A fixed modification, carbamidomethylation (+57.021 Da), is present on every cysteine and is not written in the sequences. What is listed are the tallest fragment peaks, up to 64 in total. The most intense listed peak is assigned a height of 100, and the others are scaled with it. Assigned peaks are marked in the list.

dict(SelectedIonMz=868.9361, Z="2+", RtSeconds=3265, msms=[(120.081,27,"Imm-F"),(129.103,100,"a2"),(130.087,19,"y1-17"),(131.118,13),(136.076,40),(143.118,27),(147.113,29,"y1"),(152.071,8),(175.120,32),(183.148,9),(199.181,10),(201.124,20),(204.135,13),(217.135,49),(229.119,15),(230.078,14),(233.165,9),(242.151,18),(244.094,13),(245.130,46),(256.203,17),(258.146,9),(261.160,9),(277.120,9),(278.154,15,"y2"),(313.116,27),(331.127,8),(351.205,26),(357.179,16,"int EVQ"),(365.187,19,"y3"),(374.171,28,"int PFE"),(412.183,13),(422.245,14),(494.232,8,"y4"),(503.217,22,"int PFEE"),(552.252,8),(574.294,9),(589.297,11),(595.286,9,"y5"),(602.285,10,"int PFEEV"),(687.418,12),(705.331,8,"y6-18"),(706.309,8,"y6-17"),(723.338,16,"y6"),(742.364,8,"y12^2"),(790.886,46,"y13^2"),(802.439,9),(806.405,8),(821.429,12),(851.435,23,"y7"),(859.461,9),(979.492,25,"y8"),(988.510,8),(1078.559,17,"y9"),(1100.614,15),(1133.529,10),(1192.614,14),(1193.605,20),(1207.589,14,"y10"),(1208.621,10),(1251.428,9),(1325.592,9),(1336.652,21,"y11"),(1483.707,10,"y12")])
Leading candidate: GVPFEEVQKQTESMK, high
Modifications: none
Chemical formula: C75H121N19O26S
Calculated monoisotopic mass: 1735.8451 Da
Share of listed intensity explained: 44%
Cleavages seen: 13 of 14
Organism: Kuenenia stuttgartiensis
Residues the ladder does not order: G1-V2

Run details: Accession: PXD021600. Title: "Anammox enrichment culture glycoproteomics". The study's record names Candidatus Kuenenia stuttgartensis and Candidatus Brocadia sapporoensis. Experimental condition: material: enrichment culture biomass. The protease used was trypsin. How were the spectra acquired? On Q Exactive, using HCD.